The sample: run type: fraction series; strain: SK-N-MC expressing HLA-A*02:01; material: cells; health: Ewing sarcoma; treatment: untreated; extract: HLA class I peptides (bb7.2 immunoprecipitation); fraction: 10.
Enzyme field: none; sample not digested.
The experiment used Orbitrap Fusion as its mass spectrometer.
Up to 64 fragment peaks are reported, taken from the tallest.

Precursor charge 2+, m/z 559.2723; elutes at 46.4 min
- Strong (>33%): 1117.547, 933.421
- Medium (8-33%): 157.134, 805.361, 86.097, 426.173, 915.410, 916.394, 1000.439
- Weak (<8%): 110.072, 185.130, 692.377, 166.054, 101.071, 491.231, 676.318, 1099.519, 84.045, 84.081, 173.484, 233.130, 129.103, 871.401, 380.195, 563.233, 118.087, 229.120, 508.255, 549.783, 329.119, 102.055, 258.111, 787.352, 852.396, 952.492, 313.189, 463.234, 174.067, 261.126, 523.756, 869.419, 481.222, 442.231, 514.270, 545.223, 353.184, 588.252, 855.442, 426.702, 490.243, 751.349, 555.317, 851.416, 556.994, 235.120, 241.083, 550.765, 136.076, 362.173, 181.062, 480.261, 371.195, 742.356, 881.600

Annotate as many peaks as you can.
m/z 166.054: y_1
m/z 329.119: y_2
m/z 426.173: y_3
m/z 563.233: y_4
m/z 676.318: y_5
m/z 805.361: y_6
m/z 933.421: y_7
m/z 523.756: y_8++
m/z 185.130: b_2
m/z 313.189: b_3
m/z 442.231: b_4
m/z 555.317: b_5
m/z 692.377: b_6
m/z 952.492: b_8
m/z 362.173: y_3-CH4SO
m/z 545.223: y_4-H2O
m/z 787.352: y_6-H2O
m/z 869.419: y_7-CH4SO
m/z 915.410: y_7-H2O
m/z 916.394: y_7-NH3
m/z 157.134: a_2
m/z 550.765: parent-NH3++
m/z 1117.547: parent
m/z 233.130: int PY-CO
m/z 235.120: int HP
m/z 258.111: int QE
m/z 261.126: int PY
m/z 353.184: int LQE-H2O
m/z 371.195: int LQE
m/z 380.195: int ELH
m/z 508.255: int QELH
m/z 84.045: imm E-H2O
m/z 86.097: imm L/I
m/z 101.071: imm Q
m/z 102.055: imm E
m/z 110.072: imm H
m/z 136.076: imm Y

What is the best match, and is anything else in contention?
{"ALQELHPYM(ox)": 0.99}